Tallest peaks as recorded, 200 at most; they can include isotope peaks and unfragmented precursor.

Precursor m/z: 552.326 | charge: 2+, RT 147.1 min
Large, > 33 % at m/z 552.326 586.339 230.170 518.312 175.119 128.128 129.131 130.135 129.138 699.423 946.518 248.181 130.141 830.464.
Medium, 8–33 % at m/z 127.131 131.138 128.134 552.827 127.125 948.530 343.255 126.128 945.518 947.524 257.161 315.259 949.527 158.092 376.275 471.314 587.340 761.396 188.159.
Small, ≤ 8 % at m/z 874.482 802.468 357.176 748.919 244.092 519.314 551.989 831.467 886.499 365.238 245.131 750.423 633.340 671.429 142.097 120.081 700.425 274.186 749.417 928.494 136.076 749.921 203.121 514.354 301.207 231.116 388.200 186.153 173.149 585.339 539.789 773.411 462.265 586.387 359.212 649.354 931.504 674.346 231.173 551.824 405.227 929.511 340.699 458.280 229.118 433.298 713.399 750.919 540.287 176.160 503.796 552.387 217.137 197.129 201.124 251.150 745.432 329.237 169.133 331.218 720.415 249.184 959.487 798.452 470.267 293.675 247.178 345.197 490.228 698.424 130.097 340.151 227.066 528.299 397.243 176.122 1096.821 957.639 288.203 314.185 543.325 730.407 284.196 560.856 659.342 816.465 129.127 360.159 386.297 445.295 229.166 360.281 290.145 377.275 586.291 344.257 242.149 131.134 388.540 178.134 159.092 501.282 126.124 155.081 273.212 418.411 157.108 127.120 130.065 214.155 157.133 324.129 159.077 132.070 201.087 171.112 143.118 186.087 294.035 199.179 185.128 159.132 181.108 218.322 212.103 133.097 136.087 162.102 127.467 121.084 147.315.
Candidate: [TMT6plex]-LQDLMVR (firm, 99%)
Mods: a TMT 6/10/11-plex tag on the N-terminus | Molecular formula: C45[13C]4H87N12[15N]O13S | Share of listed intensity explained: 73% | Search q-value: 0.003 | Measured neutral mass: 1102.637 Da | Peptide ends: one end was not made by the enzyme | Stretches of unproven order: none
Assignments: 552.33: precursor++ | 586.34: b3 | 230.17: intact tag | 518.31: y4 | 175.12: y1 | 128.13: tag reporter | 129.13: tag reporter | 130.14: tag reporter | 129.14: tag reporter | 699.42: b4 | 130.14: tag reporter | 830.46: b5 | 127.13: tag reporter | 131.14: tag reporter | 128.13: tag reporter | 552.83: precursor++ M+1 | 127.13: tag reporter | 343.26: b1 | 126.13: tag reporter | 257.16: y2-NH3 | 315.26: a1 | 158.09: y1-NH3 | 471.31: b2 | 587.34: b3 M+1 | 761.40: y6 | 802.47: a5 | 357.18: internal QDL | 244.09: internal QD | 519.31: y4 M+1 | 831.47: b5 M+1 | 245.13: internal LM | 633.34: y5 | 671.43: a4 | 700.43: b4 M+1 | 274.19: y2 | 203.12: internal MV-CO | 231.12: internal MV | 388.20: y3-NH3 | 231.17: intact tag M+1 | 405.23: y3 | 229.12: internal DL | 217.14: internal LM-CO | 201.12: internal DL-CO | 176.12: y1 M+1 | 543.33: precursor-H2O++ | 129.13: tag reporter | 360.16: internal DLM | 344.26: b1 M+1 | 131.13: tag reporter | 501.28: y4-NH3 | 126.12: tag reporter | 157.11: y1-H2O | 127.12: tag reporter

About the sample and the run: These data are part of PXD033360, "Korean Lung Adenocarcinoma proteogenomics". Origin (species): Homo sapiens. The sample: material: lung tissue; clinical group: never-smoker lung adenocarcinoma without EGFR or ALK alteration; extract: tryptic peptides, high-pH reversed-phase fraction, global proteome; fraction: 11. The proteins had been digested by trypsin. For these measurements the instrument was Q Exactive and fragmentation was done by HCD.